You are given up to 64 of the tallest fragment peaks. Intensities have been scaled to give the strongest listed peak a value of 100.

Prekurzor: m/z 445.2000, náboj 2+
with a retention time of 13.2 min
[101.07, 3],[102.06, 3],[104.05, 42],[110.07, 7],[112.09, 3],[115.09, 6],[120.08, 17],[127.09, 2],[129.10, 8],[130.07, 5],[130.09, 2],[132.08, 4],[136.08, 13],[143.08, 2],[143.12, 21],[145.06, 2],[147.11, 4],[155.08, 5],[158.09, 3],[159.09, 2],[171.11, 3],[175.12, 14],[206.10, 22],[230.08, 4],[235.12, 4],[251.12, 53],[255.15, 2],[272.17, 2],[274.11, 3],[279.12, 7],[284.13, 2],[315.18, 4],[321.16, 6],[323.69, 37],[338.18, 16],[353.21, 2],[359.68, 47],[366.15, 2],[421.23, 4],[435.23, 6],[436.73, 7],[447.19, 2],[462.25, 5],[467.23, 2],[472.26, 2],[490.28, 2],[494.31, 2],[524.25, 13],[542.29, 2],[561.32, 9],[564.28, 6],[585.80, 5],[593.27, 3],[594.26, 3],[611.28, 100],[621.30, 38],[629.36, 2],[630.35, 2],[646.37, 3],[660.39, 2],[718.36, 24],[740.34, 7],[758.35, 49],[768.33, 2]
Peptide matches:
  MFSGEYR, probability 0.99
Chemical formula: C39H56N10O12S
Precursor error: +6.1 ppm
Intensity explained: 53%
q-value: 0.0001
Species: Acididesulfobacillus acetoxydans
Measured neutral mass: 888.385 Da
Marked peaks: 611.28 y5+, 251.12 a2+, 758.35 y6+, 104.05 imm M, 120.08 imm F, 338.18 y2+, 175.12 y1+, 136.08 imm Y, 524.25 y4+, 279.12 b2+, 740.34 y6-H2O+, 321.16 y2-NH3+, 102.06 imm E, 274.11 SGE internal, 158.09 y1-NH3+, 594.26 y5-NH3+, 593.27 y5-H2O+, 112.09 imm R-NH3, 467.23 y3+, 366.15 b3+, 145.06 SG internal

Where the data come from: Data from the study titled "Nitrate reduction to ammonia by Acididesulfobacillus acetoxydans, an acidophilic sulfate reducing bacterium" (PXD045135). Sample origin: Acididesulfobacillus acetoxydans. The sample: strain: DSM 29876; material: cells; medium: anoxic basal medium with glycerol and yeast extract; time: mid-exponential phase; treatment: nitrate as electron acceptor (20 mM nitrate). Protease: trypsin. For these measurements the instrument was Orbitrap Exploris 480 and fragmentation was done by HCD.